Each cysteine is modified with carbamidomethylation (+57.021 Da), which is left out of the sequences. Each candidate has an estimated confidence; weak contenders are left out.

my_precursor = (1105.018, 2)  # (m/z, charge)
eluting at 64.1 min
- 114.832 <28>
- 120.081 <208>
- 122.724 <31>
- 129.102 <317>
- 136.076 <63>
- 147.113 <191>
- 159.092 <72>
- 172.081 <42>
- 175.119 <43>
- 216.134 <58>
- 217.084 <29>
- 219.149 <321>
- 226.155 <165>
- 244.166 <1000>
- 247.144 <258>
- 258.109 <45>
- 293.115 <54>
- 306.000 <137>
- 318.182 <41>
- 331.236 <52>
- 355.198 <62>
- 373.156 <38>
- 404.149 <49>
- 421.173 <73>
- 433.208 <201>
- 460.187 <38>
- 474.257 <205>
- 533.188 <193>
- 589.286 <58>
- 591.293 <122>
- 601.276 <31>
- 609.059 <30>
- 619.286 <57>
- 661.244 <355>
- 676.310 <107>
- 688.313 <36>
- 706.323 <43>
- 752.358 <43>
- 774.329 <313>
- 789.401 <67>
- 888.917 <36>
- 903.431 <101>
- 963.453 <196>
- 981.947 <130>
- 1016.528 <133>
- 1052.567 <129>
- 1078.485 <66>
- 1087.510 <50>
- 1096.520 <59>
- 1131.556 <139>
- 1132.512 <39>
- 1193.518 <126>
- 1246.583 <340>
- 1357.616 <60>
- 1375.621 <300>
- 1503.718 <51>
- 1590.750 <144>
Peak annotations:
120.081 immonium F
129.102 y1-H2O+
147.113 y1+
159.092 immonium W
216.134 int(SK)
217.084 int(DT)
219.149 a2+
226.155 y2-H2O+
244.166 y2+
247.144 b2+
318.182 b3+
355.198 y3-H2O+
433.208 b4+
474.257 y4+
589.286 y5+
591.293 a5+
601.276 b5-H2O+
619.286 b5+
676.310 y6+
688.313 y12++
706.323 b6+
752.358 y13++
789.401 y7+
888.917 y15++
903.431 y8+
963.453 b8+
981.947 y17++
1016.528 y9+
1078.485 b9+
1096.520 parent-NH3++
1131.556 y10+
1193.518 b10+
1246.583 y11+
1357.616 y12-H2O+
1375.621 y12+
1503.718 y13+
1590.750 y14+
Possible sequences: {"FVADWSKEN(deam)DINLSDTEPK": "firm"}
Elemental formula: C97H145N23O36
Source protein: Glutamate synthase (aspB1, Q18C58)
Protein positions: 119-137
Order not fixed by the main ion series: F1-V2, T16-E17

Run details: This sample is of Clostridioides difficile 630 origin. Sample details: strain: 630; material: spores; extract: total spore proteins, urea 8 M. Digestion enzyme: trypsin. MS2 spectra: HCD, acquired on Q Exactive HF.